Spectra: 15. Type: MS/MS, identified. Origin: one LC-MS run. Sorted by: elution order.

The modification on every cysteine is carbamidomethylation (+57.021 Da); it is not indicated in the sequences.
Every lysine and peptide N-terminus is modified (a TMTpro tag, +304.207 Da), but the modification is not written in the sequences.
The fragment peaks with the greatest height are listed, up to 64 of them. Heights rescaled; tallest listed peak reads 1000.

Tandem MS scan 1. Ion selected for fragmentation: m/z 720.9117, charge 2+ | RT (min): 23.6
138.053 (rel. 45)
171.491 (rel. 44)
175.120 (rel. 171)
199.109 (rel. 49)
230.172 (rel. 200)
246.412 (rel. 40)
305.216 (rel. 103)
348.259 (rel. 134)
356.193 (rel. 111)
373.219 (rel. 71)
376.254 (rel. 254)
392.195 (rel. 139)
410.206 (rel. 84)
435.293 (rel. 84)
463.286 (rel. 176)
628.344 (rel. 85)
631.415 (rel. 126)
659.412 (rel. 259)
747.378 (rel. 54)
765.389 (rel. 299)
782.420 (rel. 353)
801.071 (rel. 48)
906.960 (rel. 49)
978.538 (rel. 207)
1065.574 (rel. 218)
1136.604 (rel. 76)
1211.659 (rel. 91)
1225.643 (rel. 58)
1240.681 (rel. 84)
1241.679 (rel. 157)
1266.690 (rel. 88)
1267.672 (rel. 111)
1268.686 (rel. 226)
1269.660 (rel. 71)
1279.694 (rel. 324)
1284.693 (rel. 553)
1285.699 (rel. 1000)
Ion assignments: 175.12: y1+ +R, 373.22: y3+ +PT, 628.34: y6+ +PGT, 782.42: y8+ +PG, 978.54: y10+ +PV, 1065.57: y11+ +S, 376.25: b1+ +A, 463.29: b2+ +S, 659.41: b4+ +PV, 1266.69: b11+, 356.19: y3-NH3+, 765.39: y8-NH3+, 348.26: a1+, 435.29: a2+, 631.42: a4+, 199.11: internal-TP, 410.21: internal-PGPGT, 305.22: whole tag
Suggested sequence: ASPVPGPGTPTR
Probability: 0.99
Could also be: none close
Share of listed intensity explained: 46%; Backbone bonds with an ion: 6 of 11; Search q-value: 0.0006; Measured neutral mass: 1439.809 Da

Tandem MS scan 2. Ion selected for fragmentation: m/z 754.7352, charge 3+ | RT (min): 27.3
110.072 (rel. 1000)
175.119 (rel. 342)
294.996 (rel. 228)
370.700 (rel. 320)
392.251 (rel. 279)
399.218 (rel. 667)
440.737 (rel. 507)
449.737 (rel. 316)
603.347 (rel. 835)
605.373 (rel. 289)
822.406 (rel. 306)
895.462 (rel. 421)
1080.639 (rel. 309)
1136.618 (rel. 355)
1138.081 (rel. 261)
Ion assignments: 175.12: y1+ +R, 895.46: y8+, 1136.62: y10+ +LQ, 392.25: b1+ +S, 603.35: b3+ +PN, 370.70: b4++ +H, 399.22: b5++ +G, 449.74: b6++ +T, 440.74: b6-H2O++, 110.07: imm H
Suggested sequence: SPNHGTVELQGSQTALYR
Probability: 0.90
Could also be: none close
Share of listed intensity explained: 78%; Backbone bonds with an ion: 8 of 17; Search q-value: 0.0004; Measured neutral mass: 2261.184 Da

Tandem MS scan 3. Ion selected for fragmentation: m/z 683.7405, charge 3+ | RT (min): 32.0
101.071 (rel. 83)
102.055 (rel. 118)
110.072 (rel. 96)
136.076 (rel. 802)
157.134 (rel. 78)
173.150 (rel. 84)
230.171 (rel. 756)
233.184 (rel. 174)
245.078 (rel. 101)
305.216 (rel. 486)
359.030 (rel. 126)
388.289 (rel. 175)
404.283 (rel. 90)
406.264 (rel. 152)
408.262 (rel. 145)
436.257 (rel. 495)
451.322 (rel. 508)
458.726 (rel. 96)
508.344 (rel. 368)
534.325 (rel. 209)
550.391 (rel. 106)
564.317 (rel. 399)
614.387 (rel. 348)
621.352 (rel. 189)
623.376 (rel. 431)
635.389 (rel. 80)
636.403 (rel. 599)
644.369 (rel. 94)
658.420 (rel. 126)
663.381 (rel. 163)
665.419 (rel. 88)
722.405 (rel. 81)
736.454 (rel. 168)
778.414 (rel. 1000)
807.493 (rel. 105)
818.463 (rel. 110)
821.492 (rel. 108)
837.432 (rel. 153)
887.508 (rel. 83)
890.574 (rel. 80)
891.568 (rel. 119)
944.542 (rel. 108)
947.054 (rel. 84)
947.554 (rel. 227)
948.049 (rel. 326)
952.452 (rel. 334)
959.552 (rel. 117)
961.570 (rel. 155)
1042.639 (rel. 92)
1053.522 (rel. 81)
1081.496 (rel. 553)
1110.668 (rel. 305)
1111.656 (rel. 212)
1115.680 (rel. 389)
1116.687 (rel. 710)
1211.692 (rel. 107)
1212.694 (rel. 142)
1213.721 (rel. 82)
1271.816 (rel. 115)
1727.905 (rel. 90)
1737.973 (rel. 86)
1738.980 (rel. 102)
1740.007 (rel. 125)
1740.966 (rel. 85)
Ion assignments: 451.32: y1+ +K, 614.39: y2+ +Y, 636.40: y5++ +PQK, 436.26: b1+ +M, 564.32: b2+ +Q, 663.38: b3+ +V, 778.41: b4+ +D, 408.26: a1+, 635.39: a3+, 658.42: internal-PQK, 821.49: internal-PQKY, 101.07: imm Q, 136.08: imm Y, 305.22: whole tag
Suggested sequence: MQVDPQKYK
Probability: 0.99
Could also be: none close
Share of listed intensity explained: 37%; Backbone bonds with an ion: 6 of 8; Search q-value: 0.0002; Measured neutral mass: 2048.200 Da

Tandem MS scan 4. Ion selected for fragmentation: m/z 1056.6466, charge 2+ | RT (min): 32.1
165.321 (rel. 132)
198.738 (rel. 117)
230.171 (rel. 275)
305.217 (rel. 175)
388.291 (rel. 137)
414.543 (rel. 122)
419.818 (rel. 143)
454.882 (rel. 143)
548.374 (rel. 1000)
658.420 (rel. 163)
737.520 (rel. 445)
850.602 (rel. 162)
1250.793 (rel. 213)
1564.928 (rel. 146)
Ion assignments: 548.37: y2+ +PK, 737.52: b1+ +K, 850.60: b2+ +L, 1250.79: b7+, 1564.93: b9+ +WQ, 658.42: y3-H2O+, 305.22: whole tag
Suggested sequence: KLTGGANWQPK
Probability: 0.90
Could also be: none close
Share of listed intensity explained: 68%; Backbone bonds with an ion: 4 of 10; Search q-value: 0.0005; Measured neutral mass: 2111.279 Da

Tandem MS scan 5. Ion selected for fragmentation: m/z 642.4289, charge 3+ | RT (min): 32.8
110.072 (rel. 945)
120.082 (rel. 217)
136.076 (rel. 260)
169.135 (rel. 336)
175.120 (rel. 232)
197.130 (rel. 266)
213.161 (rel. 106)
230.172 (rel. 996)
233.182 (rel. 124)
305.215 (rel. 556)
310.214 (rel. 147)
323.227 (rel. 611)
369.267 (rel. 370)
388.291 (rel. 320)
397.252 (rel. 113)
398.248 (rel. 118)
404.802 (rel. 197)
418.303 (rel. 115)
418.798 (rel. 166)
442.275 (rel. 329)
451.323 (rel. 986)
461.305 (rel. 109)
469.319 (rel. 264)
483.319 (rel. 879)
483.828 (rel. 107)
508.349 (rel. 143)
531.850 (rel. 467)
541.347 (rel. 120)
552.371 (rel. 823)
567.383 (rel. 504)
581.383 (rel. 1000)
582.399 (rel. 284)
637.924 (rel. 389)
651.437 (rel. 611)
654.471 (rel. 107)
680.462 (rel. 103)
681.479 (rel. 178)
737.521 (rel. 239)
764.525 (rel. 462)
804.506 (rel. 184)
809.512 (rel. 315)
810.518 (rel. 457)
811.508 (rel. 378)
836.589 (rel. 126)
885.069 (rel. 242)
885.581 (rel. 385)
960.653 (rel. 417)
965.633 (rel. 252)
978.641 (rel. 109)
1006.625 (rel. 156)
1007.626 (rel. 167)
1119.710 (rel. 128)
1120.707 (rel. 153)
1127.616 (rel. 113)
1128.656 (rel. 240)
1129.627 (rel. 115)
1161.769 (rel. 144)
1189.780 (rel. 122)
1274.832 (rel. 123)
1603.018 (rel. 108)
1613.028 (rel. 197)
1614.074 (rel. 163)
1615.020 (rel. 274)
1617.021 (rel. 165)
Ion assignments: 451.32: y1+ +K, 552.37: y2+ +T, 651.44: y3+ +V, 764.53: y4+ +L, 960.65: y6+ +PV, 737.52: b1+ +K, 369.27: b1++, 836.59: b2+ +V, 418.80: b2++, 965.63: b3+ +E, 483.32: b3++, 531.85: b4++ +P, 1161.77: b5+ +V, 581.38: b5++, 1274.83: b6+ +L, 637.92: b6++, 310.21: internal-PVL, 305.22: whole tag
Suggested sequence: KVEPVLVTK
Probability: 0.99
Could also be: none close
Share of listed intensity explained: 42%; Backbone bonds with an ion: 8 of 8; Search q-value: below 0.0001; Measured neutral mass: 1924.265 Da

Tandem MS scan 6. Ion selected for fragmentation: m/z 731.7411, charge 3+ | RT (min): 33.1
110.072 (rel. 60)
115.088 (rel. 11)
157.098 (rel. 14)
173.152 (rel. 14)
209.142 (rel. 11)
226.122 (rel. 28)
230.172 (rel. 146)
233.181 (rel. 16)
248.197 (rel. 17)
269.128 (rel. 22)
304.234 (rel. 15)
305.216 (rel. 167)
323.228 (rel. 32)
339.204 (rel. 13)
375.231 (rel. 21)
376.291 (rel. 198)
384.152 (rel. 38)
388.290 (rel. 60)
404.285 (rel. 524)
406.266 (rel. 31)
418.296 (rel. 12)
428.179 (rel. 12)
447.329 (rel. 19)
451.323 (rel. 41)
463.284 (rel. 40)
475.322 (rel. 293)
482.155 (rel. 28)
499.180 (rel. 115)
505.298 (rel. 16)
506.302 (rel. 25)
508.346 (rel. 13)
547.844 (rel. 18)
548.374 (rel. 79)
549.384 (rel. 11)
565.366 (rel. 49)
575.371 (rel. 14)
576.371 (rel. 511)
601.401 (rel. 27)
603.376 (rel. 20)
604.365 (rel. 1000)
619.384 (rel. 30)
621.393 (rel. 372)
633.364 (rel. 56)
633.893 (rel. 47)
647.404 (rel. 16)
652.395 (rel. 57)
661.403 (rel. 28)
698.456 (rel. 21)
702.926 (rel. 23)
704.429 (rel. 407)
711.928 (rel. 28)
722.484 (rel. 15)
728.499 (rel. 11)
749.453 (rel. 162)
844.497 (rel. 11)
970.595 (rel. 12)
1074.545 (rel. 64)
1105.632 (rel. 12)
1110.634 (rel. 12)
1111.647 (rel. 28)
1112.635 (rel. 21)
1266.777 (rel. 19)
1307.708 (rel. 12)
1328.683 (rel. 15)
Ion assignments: 451.32: y1+ +K, 508.35: y2+ +G, 565.37: y3+ +G, 652.40: y4+ +S, 749.45: y5+ +P, 375.23: y5++, 406.27: b1+ +T, 463.28: b2+ +G, 576.37: b3+ +L, 844.50: b6+ +PGN, 1074.55: b8+ +DD, 1328.68: b11-NH3+, 548.37: a3+, 269.13: internal-PGN, 384.15: internal-PGND, 499.18: internal-PGNDD, 305.22: whole tag
Suggested sequence: TGLPGNDDVATVPSGGK
Probability: 0.99
Could also be: none close
Share of listed intensity explained: 27%; Backbone bonds with an ion: 10 of 16; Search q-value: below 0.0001; Measured neutral mass: 2192.201 Da

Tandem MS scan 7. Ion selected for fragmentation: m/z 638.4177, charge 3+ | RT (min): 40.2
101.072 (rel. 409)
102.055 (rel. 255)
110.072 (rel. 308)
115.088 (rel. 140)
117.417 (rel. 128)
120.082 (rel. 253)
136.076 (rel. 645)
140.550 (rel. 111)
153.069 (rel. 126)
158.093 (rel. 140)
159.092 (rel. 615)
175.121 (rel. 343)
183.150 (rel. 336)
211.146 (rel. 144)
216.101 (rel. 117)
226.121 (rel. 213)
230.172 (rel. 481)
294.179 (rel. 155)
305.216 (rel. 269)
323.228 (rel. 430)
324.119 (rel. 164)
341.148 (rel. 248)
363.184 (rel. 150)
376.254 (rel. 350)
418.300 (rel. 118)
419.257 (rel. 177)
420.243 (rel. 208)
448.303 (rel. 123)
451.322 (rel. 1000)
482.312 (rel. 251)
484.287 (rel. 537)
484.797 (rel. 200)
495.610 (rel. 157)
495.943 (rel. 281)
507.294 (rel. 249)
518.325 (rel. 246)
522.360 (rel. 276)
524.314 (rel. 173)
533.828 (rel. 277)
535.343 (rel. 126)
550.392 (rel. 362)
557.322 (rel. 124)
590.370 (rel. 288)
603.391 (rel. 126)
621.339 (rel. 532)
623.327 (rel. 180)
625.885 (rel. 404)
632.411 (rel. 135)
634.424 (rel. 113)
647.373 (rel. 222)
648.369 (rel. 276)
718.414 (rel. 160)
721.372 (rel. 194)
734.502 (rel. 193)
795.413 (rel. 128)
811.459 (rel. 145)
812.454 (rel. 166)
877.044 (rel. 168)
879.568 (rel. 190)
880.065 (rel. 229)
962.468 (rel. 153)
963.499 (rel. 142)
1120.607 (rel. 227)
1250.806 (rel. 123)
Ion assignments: 451.32: y1+ +K, 550.39: y2+ +V, 734.50: y4+ +AI, 420.24: b1+ +D, 484.29: b3++ +KD, 533.83: b4++ +V, 590.37: b5++ +L, 625.89: b6++ +A, 632.41: precursor-H2O+++, 305.22: whole tag
Suggested sequence: DKDVLAIVK
Probability: 0.99
Could also be: none close
Share of listed intensity explained: 23%; Backbone bonds with an ion: 7 of 8; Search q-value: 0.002; Measured neutral mass: 1912.231 Da

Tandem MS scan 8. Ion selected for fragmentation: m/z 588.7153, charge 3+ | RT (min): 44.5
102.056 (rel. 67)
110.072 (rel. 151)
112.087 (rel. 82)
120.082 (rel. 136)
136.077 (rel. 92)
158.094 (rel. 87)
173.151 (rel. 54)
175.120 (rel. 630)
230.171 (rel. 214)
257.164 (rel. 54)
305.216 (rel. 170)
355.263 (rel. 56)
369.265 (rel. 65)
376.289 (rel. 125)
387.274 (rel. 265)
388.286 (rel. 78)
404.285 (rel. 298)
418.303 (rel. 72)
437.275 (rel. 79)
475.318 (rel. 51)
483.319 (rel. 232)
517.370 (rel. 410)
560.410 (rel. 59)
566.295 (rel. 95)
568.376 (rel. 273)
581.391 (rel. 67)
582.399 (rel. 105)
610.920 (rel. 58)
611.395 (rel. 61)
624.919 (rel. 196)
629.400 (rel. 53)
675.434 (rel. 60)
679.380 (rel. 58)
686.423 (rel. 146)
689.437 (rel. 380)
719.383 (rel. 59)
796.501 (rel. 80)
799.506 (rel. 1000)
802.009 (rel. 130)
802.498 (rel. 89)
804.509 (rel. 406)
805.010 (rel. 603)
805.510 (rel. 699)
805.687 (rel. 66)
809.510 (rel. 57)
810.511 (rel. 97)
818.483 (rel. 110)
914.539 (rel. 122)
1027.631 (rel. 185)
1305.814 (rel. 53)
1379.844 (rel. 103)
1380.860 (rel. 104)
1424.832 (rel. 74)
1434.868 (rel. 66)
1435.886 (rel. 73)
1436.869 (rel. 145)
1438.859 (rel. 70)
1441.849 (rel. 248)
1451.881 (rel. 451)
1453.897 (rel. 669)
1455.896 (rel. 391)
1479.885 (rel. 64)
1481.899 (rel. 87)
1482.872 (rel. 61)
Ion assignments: 175.12: y1+ +R, 387.27: y3+ +LV, 629.40: y5+ +LE, 686.42: y6+ +G, 799.51: y7+ +I, 914.54: y8+ +D, 1027.63: y9+ +L, 369.27: b1++ +K, 483.32: b3++ +LD, 568.38: b5++ +IG, 624.92: b6++ +L, 689.44: b7++ +E, 158.09: y1-NH3+, 257.16: y2-NH3+, 611.40: y5-H2O+, 102.06: imm E, 112.09: imm R-NH3, 305.22: whole tag
Suggested sequence: KLDIGLELVR
Probability: 0.99
Could also be: none close
Share of listed intensity explained: 36%; Backbone bonds with an ion: 8 of 9; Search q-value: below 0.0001; Measured neutral mass: 1763.124 Da

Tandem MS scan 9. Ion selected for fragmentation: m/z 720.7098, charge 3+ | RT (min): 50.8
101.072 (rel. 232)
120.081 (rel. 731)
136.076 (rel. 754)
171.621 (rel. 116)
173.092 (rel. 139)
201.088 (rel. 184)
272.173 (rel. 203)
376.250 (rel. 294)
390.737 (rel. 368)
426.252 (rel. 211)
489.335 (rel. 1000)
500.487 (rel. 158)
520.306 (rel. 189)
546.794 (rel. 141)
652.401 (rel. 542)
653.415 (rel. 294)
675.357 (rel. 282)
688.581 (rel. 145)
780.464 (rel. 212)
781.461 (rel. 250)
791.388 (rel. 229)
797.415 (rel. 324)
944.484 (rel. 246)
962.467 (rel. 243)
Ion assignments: 272.17: y2+ +PR, 675.36: y5+ +FQQ, 962.47: y8+ +TAD, 376.25: b1+ +A, 489.34: b2+ +L, 652.40: b3+ +Y, 780.46: b4+ +Q, 173.09: internal-TA, 201.09: internal-AE, 101.07: imm Q, 120.08: imm F, 136.08: imm Y
Suggested sequence: ALYQAEAFTADFQQPR
Probability: 0.90
Could also be: none close
Share of listed intensity explained: 64%; Backbone bonds with an ion: 7 of 15; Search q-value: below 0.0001; Measured neutral mass: 2159.108 Da

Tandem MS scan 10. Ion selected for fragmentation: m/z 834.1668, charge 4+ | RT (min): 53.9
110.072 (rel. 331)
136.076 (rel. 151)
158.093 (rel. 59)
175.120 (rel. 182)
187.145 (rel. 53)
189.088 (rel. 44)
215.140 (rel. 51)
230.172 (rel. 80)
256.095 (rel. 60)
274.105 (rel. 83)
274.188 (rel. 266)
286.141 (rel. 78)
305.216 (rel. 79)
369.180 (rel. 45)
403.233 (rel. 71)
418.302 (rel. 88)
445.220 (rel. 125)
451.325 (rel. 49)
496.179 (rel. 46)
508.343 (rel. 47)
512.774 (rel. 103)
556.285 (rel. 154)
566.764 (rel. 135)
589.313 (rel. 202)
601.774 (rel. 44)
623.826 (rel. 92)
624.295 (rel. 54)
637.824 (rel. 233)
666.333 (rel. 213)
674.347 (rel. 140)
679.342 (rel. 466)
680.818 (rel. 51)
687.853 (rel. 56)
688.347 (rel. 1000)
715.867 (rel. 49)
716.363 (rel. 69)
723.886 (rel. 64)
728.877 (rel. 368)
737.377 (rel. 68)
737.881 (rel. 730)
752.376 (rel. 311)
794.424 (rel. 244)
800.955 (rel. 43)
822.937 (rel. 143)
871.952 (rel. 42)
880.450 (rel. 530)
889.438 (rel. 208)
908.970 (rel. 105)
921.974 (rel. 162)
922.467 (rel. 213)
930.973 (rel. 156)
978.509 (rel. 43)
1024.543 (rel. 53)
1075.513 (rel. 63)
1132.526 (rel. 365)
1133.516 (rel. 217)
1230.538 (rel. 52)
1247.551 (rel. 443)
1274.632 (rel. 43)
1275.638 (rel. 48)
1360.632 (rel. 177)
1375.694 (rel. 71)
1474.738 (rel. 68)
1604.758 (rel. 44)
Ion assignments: 175.12: y1+ +R, 274.19: y2+ +V, 403.23: y3+ +E, 589.31: y4+ +W, 752.38: y5+ +Y, 889.44: y6+ +H, 445.22: y6++, 1132.53: y9+ +GGE, 566.76: y9++, 1247.55: y10+ +D, 1360.63: y11+ +I, 680.82: y11++, 1024.54: b6+, 512.77: b6++, 556.29: b7++ +S, 1274.63: b8+ +Y, 637.82: b8++, 1375.69: b9+ +T, 688.35: b9++, 737.88: b10++ +V, 794.42: b11++ +L, 822.94: b12++ +G, 880.45: b13++ +D, 930.97: b14++ +T, 158.09: y1-NH3+, 679.34: b9-H2O++, 728.88: b10-H2O++, 921.97: b14-H2O++, 922.47: b14-NH3++, 978.51: b15-H2O++, 187.15: internal-TL-CO, 215.14: internal-TL, 256.10: internal-GDT-H2O, 274.11: internal-GDT, 286.14: internal-LGD, 110.07: imm H, 136.08: imm Y, 305.22: whole tag, 1275.64: b8+ M+1
Suggested sequence: DRFTAESYTVLGDTLIDGGEHYWEVR
Probability: 0.99
Could also be: none close
Share of listed intensity explained: 81%; Backbone bonds with an ion: 18 of 25; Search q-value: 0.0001; Measured neutral mass: 3332.638 Da

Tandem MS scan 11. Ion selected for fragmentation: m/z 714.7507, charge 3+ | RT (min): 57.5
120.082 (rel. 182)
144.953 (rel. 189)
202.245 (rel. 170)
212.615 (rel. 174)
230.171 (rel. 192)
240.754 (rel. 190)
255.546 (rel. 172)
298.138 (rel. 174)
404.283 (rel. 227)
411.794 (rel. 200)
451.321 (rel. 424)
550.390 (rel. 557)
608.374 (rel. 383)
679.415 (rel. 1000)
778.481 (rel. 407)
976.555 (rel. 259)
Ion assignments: 451.32: y1+ +K, 550.39: y2+ +V, 404.28: b1+ +V, 608.37: b3+ +FG, 679.42: b4+ +A, 778.48: b5+ +V, 120.08: imm F
Suggested sequence: VFGAVESLENLEVK
Probability: 0.90
Could also be: none close
Share of listed intensity explained: 65%; Backbone bonds with an ion: 6 of 13; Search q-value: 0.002; Measured neutral mass: 2141.230 Da

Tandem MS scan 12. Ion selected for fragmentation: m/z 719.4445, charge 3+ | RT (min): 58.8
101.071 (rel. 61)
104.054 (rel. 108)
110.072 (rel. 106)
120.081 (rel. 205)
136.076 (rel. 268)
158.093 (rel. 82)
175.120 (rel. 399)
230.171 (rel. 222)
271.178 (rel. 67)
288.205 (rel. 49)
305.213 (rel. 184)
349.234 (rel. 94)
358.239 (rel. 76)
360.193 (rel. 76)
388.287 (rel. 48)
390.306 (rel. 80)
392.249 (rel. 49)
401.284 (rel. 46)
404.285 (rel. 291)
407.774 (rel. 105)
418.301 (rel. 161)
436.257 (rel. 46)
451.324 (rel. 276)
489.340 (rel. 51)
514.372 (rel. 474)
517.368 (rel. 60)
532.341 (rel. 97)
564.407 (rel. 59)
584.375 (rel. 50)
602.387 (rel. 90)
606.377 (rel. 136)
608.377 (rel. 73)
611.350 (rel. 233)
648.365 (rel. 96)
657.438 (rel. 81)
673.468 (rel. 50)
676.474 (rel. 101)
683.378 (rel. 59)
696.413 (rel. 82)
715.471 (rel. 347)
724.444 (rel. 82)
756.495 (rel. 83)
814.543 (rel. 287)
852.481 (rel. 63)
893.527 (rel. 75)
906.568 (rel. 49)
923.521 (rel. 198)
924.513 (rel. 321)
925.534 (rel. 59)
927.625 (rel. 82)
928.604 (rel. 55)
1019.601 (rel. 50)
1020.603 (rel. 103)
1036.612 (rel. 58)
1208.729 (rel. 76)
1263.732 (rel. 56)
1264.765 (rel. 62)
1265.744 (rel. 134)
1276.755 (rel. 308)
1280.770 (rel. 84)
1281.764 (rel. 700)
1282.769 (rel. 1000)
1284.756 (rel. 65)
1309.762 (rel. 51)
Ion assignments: 451.32: y1+ +K, 611.35: y2+ +C, 724.44: y3+ +I, 852.48: y4+ +Q, 404.29: b1+ +V, 602.39: b3+ +PT, 715.47: b4+ +L, 814.54: b5+ +V, 927.63: b6+ +L, 584.38: b3-H2O+, 101.07: imm Q, 136.08: imm Y, 305.21: whole tag
Suggested sequence: VPTLVLYTLQICK
Probability: 0.99
Could also be: none close
Share of listed intensity explained: 25%; Backbone bonds with an ion: 9 of 12; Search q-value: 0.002; Measured neutral mass: 2155.312 Da

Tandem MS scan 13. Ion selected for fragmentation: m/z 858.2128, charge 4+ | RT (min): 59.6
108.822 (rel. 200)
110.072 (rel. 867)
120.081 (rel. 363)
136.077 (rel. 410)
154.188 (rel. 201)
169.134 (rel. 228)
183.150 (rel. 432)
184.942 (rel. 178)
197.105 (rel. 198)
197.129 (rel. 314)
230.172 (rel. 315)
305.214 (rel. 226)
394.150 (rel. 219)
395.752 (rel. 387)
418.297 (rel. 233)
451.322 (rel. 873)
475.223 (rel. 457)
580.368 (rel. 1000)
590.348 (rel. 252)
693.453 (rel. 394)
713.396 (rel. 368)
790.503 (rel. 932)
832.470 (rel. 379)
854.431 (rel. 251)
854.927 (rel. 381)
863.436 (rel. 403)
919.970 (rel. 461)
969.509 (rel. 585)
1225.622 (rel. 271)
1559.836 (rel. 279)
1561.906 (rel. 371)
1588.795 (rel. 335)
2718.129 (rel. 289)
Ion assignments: 451.32: y1+ +K, 580.37: y2+ +E, 693.45: y3+ +L, 790.50: y4+ +P, 395.75: y4++, 590.35: b3+ +EVG, 832.47: b5+ +IE, 1225.62: b8+ +FMD, 1588.80: b11+ +LYS, 863.44: b12++ +H, 919.97: b13++ +L, 969.51: b14++ +V, 854.43: b12-H2O++, 169.13: internal-VP-CO, 197.13: internal-VP, 475.22: internal-PVYD, 110.07: imm H, 120.08: imm F, 136.08: imm Y, 305.21: whole tag, 854.93: b12-H2O++ M+1
Suggested sequence: EVGIEFMDLYSHLVPVYDVEPLEK
Probability: 0.90
Could also be: none close
Share of listed intensity explained: 75%; Backbone bonds with an ion: 11 of 23; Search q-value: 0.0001; Measured neutral mass: 3428.822 Da

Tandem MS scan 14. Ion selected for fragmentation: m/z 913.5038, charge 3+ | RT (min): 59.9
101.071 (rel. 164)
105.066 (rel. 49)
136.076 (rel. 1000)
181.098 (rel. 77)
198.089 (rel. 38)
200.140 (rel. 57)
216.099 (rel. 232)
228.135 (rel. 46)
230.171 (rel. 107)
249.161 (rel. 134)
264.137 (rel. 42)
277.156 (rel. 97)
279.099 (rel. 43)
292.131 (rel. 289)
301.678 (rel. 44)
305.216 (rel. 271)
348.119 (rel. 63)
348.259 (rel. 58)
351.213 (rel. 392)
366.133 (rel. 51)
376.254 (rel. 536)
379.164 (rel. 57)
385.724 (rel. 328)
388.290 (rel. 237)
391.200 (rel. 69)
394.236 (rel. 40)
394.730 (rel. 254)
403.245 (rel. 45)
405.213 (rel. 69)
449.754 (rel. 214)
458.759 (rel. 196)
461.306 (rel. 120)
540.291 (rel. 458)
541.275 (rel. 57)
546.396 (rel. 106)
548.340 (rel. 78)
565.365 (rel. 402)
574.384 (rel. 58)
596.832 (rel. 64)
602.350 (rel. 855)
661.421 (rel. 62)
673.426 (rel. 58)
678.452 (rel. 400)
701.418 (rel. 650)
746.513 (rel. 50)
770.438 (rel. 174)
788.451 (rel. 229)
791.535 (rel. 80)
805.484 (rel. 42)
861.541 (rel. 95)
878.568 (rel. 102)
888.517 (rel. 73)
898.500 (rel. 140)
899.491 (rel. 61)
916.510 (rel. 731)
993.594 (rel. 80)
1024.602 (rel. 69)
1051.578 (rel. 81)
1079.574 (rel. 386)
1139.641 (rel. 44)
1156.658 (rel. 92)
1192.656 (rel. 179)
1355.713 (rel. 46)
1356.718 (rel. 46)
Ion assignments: 565.37: y2+ +KN, 678.45: y3+ +L, 791.54: y4+ +I, 878.57: y5+ +S, 993.59: y6+ +D, 1156.66: y7+ +Y, 376.25: b1+ +A, 602.35: b3+ +PE, 701.42: b4+ +V, 788.45: b5+ +S, 916.51: b6+ +Q, 1079.57: b7+ +Y, 1192.66: b8+ +I, 1355.71: b9+ +Y, 548.34: y2-NH3+, 661.42: y3-NH3+, 861.54: y5-NH3+, 1139.64: y7-NH3+, 770.44: b5-H2O+, 898.50: b6-H2O+, 899.49: b6-NH3+, 348.26: a1+, 673.43: a4+, 888.52: a6+, 1051.58: a7+, 198.09: internal-SQ-H2O, 200.14: internal-QV-CO, 216.10: internal-SQ, 228.14: internal-QV, 249.16: internal-YI-CO, 264.14: internal-QY-CO, 277.16: internal-YI, 279.10: internal-YD, 292.13: internal-QY, 348.12: internal-YDS-H2O, 366.13: internal-YDS, 379.16: internal-SQY, 391.20: internal-YQV, 405.21: internal-QYI, 546.40: internal-LK, 746.51: internal-SILK, 101.07: imm Q, 136.08: imm Y, 305.22: whole tag, 1356.72: b9+ M+1
Suggested sequence: APEVSQYIYQVYDSILKN
Probability: 0.99
Could also be: none close
Share of listed intensity explained: 75%; Backbone bonds with an ion: 14 of 17; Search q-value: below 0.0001; Measured neutral mass: 2737.490 Da

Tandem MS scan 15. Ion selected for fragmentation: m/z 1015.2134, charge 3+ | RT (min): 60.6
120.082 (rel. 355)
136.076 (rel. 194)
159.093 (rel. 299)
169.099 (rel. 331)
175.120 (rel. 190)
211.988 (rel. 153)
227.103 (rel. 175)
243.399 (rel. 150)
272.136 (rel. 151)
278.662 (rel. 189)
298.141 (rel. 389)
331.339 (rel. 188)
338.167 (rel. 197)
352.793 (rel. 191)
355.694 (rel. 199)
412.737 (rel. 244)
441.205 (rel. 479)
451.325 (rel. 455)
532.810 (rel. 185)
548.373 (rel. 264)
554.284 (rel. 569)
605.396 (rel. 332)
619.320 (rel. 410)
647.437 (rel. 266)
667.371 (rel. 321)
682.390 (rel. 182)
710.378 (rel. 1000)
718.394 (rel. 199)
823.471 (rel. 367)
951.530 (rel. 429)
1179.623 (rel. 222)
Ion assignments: 175.12: y1+ +R, 619.32: y5+, 718.39: y6+ +V, 1179.62: y10+, 710.38: b3+ +YNQ, 823.47: b4+ +I, 951.53: b5+ +Q, 682.39: a3+, 169.10: internal-AP, 298.14: internal-PAE, 120.08: imm F, 136.08: imm Y, 159.09: imm W
Suggested sequence: YNQIQLFAPAEWVALNYVPFAER
Probability: 0.90
Could also be: none close
Share of listed intensity explained: 49%; Backbone bonds with an ion: 7 of 22; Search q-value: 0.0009; Measured neutral mass: 3042.618 Da

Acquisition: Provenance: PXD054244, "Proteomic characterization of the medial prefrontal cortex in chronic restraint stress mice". The biological material was derived from Mus musculus. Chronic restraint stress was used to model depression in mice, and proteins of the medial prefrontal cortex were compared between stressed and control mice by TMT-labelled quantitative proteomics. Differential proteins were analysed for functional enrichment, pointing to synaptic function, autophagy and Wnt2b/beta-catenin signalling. Enzyme used for proteolysis: trypsin. Instrument | Orbitrap Fusion Lumos.